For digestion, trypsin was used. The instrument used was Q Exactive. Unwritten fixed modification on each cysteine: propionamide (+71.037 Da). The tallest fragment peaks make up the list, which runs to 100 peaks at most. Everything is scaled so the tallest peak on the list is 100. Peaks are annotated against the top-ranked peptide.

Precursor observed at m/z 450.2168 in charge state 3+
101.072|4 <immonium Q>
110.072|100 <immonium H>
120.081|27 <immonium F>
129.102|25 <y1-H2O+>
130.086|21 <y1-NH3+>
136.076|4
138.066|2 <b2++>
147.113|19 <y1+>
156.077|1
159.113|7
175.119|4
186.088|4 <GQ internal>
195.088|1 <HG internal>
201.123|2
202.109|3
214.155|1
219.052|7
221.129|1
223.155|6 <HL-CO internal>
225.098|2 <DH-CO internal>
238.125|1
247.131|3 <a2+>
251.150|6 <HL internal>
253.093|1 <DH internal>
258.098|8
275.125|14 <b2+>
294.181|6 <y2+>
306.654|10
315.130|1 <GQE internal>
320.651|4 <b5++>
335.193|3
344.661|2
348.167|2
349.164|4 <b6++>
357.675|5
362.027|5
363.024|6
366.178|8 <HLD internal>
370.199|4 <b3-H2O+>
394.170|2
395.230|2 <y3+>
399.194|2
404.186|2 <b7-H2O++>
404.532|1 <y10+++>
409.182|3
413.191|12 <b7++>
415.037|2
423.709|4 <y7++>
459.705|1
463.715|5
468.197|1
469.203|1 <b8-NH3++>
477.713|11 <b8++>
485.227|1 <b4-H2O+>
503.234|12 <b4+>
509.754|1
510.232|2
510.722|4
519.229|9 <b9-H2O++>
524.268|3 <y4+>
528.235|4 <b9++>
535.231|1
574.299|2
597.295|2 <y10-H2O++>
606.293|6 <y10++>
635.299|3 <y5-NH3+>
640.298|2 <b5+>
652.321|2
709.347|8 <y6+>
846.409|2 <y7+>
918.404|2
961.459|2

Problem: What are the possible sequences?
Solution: HHLDHGQETFK
P(correct): 0.99